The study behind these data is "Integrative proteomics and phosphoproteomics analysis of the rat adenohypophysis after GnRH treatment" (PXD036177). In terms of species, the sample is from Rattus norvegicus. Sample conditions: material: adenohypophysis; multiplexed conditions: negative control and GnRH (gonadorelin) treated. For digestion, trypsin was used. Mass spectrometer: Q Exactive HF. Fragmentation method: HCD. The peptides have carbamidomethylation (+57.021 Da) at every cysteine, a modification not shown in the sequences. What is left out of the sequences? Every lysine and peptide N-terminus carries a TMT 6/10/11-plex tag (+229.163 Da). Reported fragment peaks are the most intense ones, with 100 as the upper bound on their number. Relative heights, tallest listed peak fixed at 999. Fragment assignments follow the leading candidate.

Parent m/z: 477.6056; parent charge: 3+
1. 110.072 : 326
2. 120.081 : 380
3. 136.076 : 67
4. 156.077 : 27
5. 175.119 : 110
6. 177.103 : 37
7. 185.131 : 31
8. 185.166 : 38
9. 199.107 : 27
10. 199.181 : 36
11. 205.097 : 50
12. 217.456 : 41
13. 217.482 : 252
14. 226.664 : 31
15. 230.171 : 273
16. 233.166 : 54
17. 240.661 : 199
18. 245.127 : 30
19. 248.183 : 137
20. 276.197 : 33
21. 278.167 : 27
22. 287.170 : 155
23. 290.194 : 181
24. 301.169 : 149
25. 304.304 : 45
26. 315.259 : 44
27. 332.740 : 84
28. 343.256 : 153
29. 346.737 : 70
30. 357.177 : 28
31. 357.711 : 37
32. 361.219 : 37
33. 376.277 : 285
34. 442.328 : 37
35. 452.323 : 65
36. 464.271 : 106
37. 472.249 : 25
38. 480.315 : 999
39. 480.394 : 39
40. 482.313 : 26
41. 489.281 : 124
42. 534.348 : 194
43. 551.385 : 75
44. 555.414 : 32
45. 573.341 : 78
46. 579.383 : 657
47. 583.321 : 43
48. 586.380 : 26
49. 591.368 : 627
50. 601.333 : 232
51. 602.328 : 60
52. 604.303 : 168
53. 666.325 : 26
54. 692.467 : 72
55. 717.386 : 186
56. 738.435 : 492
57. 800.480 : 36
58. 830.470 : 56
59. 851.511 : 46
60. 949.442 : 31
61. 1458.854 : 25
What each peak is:
ion	m/z
imm H	110.072
imm F	120.081
y1	175.119
whole tag	230.171
y2-NH3	245.127
b3++	301.169
int(LDQ)	357.177
b4++	357.711
y3	361.219
b2	464.271
y4-NH3	472.249
y4	489.281
a3	573.341
b3-H2O	583.321
b3	601.333
y5	604.303
y6	717.386
y7	830.470
What it could be:
1. FSHLLDQVSR [99%]
Modified residues: only the fixed ones | Formula: C61[13C]4H104N17[15N]O18 | Precursor mass error: +4.8 ppm | Matched intensity: 30% | Protein: Mitochondrial tRNA methylthiotransferase CDK5RAP1 (Cdk5rap1, Q9JLH6) | Residues whose order the peaks leave open: F1-S2, V8-S9
Probable second peptide in the scan: LHVIFGGTK, charge 3, m/z 477.30; its peaks: y1 376.277, b2 480.315, y3 534.348, b3 579.383, y4 591.368, b4 692.467, y5 738.435